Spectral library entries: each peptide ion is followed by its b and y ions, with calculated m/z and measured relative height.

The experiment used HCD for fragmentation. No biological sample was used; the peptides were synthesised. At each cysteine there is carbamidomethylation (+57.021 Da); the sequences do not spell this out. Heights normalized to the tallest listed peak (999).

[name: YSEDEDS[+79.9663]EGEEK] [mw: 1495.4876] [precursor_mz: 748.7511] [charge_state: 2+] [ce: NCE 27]
M/Z	abundance	annotation
147.113	150	y1
251.103	999	b2
276.155	310	y2
380.145	140	b3
462.219	350	y4
495.172	330	b4
591.262	160	y5
623.703	210	y10++
624.215	170	b5
667.219	220	y11++
758.260	340	y6
873.287	500	y7
1002.330	160	y8
1117.357	799	y9
1246.400	639	y10
1333.432	799	y11
//

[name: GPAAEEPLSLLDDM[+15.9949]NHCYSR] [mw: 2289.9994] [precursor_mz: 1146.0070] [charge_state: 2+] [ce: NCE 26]
M/Z	abundance	annotation
155.081	80	b2
175.119	160	y1
226.119	210	b3
262.151	140	y2
297.156	200	b4
425.214	190	y3
426.198	390	b5
555.241	919	b6
585.245	400	y4
652.294	100	b7
722.304	170	y5
763.822	70	y12++
765.378	320	b8
836.347	140	y6
852.410	310	b9
868.890	889	y14++
933.411	460	y15++
933.904	460	b17++
965.494	250	b10
983.382	380	y7
997.933	210	y16++
1033.451	490	y17++
1068.970	150	y18++
1078.578	210	b11
1098.409	609	y8
1117.496	40	y19++
1193.605	290	b12
1213.436	470	y9
1308.632	180	b13
1326.520	519	y10
1439.604	270	y11
1526.636	360	y12
1639.720	60	y13
1706.769	110	b16
1736.773	999	y14
1865.816	130	y15
1866.800	170	b17
1994.858	50	y16
//

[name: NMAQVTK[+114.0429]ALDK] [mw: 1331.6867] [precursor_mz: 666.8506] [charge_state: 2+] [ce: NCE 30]
M/Z	abundance	annotation
147.113	170	y1
246.091	789	b2
262.140	110	y2
317.128	440	b3
445.186	170	b4
446.261	120	y4
609.829	220	y10++
688.399	190	y5
789.446	739	y6
888.515	669	y7
1016.573	659	y8
1087.611	999	y9
//

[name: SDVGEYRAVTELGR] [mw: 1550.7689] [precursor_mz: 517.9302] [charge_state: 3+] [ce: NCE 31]
M/Z	abundance	annotation
175.119	20	y1
203.066	150	b2
302.135	20	b3
345.224	50	y3
451.264	10	y8++
474.267	20	y4
532.796	220	y9++
575.315	80	y5
597.317	90	y10++
625.828	999	y11++
674.383	10	y6
675.362	559	y12++
732.876	90	y13++
745.420	30	y7
878.400	20	b8
//

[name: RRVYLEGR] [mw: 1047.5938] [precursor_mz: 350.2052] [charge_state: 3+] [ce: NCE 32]
M/Z	abundance	annotation
157.108	280	b2++
175.119	310	y1
232.140	789	y2
288.174	150	b4++
313.210	40	b2
344.716	110	b5++
361.183	999	y3
409.238	210	b6++
437.748	110	b7++
446.754	440	y7++
474.267	609	y4
575.341	60	b4
637.330	250	y5
736.399	150	y6
//

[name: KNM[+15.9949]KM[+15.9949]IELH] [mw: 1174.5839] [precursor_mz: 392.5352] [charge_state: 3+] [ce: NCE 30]
M/Z	abundance	annotation
156.077	999	y1
256.147	20	y4++
269.161	370	y2
329.665	20	y5++
389.701	30	b6++
390.181	120	b3
393.713	50	y6++
398.203	230	y3
467.230	40	y7++
511.287	300	y4
518.276	140	b4
524.252	90	y8++
658.323	100	y5
786.418	30	y6
//

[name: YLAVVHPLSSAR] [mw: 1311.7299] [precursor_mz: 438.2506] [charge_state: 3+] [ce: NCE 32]
M/Z	abundance	annotation
175.119	40	y1
277.155	80	b2
315.682	70	y6++
348.192	20	b3
384.212	240	y7++
420.220	60	y4
433.746	50	y8++
483.280	40	y9++
518.799	200	y10++
533.304	60	y5
534.298	20	b10++
575.341	50	y11++
630.357	999	y6
767.416	200	y7
866.484	70	y8
//

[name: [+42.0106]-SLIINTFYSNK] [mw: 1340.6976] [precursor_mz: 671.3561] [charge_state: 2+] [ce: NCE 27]
M/Z	abundance	annotation
147.113	30	y1
243.134	300	b2
261.156	60	y2
348.188	230	y3
356.218	999	b3
469.302	220	b4
493.751	30	y8++
511.251	150	y4
550.293	80	y9++
583.345	10	b5
606.835	30	y10++
658.320	120	y5
684.393	80	b6
759.367	150	y6
831.461	10	b7
873.410	639	y7
986.494	799	y8
1099.578	100	y9
//

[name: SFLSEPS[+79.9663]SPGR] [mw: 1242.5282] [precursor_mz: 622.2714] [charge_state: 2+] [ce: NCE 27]
M/Z	abundance	annotation
175.119	120	y1
235.108	669	b2
329.193	190	y3
340.642	70	y6++
348.192	230	b3
405.163	40	y7++
435.224	80	b4
505.221	90	y9++
680.276	999	y6
809.319	130	y7
896.351	809	y8
1009.435	330	y9
//

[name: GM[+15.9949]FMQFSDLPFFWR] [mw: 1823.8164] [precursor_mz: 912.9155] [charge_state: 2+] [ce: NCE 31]
M/Z	abundance	annotation
175.119	210	y1
205.064	210	b2
352.133	280	b3
361.198	220	y2
483.173	60	b4
508.267	120	y3
655.335	80	y4
752.388	999	y5
865.472	649	y6
980.499	220	y7
1067.531	669	y8
1214.599	619	y9
1342.658	340	y10
1473.698	90	y11
//

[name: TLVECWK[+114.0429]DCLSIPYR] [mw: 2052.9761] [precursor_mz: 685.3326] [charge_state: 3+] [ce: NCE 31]
M/Z	abundance	annotation
175.119	120	y1
215.139	559	b2
218.121	30	y3++
314.207	100	b3
338.182	50	y2
435.235	999	y3
443.250	50	b4
548.319	180	y4
603.281	40	b5
633.319	20	y9++
635.351	549	y5
726.359	80	y10++
748.435	190	y6
806.374	130	y11++
870.895	80	y12++
908.466	180	y7
920.429	150	y13++
1023.493	270	y8
1265.631	100	y9
1451.710	30	y10
//

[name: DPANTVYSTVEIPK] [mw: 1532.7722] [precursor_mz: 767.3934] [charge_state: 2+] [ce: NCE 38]
M/Z	abundance	annotation
147.113	220	y1
213.087	430	b2
244.166	999	y2
284.124	370	b3
357.250	130	y3
398.167	140	b4
486.292	50	y4
499.215	140	b5
585.361	30	y5
598.283	70	b6
686.408	20	y6
761.346	30	b7
773.440	50	y7
936.504	90	y8
1035.572	40	y9
1136.620	20	y10
1250.663	20	y11
//